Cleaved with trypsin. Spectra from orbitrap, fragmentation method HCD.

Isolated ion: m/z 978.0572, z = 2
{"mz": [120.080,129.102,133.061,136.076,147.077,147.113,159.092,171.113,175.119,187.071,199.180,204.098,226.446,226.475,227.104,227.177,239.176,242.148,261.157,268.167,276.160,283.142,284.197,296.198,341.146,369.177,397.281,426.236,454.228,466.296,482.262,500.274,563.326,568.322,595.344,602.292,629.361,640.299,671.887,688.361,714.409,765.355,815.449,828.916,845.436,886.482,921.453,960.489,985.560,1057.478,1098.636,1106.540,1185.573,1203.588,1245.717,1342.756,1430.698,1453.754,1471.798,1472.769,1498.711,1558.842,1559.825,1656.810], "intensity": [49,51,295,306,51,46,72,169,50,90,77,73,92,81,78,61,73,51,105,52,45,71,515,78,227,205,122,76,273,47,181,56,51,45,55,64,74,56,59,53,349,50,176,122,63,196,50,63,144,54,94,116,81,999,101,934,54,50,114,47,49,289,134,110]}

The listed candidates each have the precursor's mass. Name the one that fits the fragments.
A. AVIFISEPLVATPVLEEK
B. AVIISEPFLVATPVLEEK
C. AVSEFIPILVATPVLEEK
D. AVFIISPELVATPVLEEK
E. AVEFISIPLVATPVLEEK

Chosen: B (AVIISEPFLVATPVLEEK). How many b and y ions does each candidate match? 9 for A, 15 for B, 8 for C, 8 for D and 8 for E.

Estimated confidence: secure
Annotation: {"y1": 147.11, "y2": 276.16, "y6": 714.41, "y7": 815.45, "y8": 886.48, "y9": 985.56, "y10": 1098.64, "y11": 1245.72, "y12": 1342.76, "y12²⁺": 671.89, "y13": 1471.80, "y14": 1558.84, "b2": 171.11, "b3": 284.20, "b4": 397.28, "y1-H2O": 129.10, "y4-H2O": 500.27, "b5-H2O": 466.30, "b6-H2O": 595.34, "internal-II-CO": 199.18, "internal-EP": 227.10, "internal-II": 227.18, "immonium F": 120.08}